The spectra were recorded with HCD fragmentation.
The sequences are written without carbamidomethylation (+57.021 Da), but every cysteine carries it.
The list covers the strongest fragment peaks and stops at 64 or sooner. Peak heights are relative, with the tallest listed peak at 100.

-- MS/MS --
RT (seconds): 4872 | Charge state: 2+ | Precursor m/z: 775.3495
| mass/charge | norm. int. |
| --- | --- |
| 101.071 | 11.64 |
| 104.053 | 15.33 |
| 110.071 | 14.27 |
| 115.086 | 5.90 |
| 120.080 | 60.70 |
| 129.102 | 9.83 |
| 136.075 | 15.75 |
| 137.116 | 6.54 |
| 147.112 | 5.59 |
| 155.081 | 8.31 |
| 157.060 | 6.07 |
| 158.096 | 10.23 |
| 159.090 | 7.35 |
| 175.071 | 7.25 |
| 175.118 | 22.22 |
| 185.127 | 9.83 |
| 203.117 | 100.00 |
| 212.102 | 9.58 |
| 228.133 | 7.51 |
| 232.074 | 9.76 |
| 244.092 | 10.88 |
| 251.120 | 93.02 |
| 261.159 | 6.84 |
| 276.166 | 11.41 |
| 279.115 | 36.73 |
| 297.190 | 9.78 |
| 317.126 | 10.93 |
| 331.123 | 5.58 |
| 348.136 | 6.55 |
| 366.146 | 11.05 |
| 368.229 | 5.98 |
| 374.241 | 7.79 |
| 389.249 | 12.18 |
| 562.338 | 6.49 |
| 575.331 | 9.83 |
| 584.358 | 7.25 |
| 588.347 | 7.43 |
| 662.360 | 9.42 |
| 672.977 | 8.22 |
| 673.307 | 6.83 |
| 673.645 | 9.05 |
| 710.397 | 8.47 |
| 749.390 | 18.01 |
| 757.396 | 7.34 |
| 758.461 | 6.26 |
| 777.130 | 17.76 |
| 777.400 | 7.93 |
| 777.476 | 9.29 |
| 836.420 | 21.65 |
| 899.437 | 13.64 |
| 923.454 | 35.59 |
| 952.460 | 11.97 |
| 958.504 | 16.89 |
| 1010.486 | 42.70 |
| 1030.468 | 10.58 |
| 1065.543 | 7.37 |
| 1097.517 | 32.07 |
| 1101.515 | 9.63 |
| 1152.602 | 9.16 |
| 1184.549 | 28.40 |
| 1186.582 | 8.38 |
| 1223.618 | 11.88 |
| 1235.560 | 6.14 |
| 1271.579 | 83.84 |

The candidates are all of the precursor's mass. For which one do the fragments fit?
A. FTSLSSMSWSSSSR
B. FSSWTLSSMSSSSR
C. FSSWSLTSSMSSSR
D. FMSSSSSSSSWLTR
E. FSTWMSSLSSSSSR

The peptide is FMSSSSSSSSWLTR (D).

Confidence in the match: firm, 99%
Peak identities:
251.120 → a(2)
1271.579 → y(12)
120.080 → F immonium
1010.486 → y(9)
279.115 → b(2)
923.454 → y(8)
1097.517 → y(10)
1184.549 → y(11)
175.118 → y(1)
836.420 → y(7)
749.390 → y(6)
104.053 → M immonium
389.249 → y(3)
276.166 → y(2)
366.146 → b(3)
575.331 → y(4)
662.360 → y(5)
159.090 → W immonium
175.071 → internal SS
348.136 → b(3)-H2O
157.060 → internal SS-H2O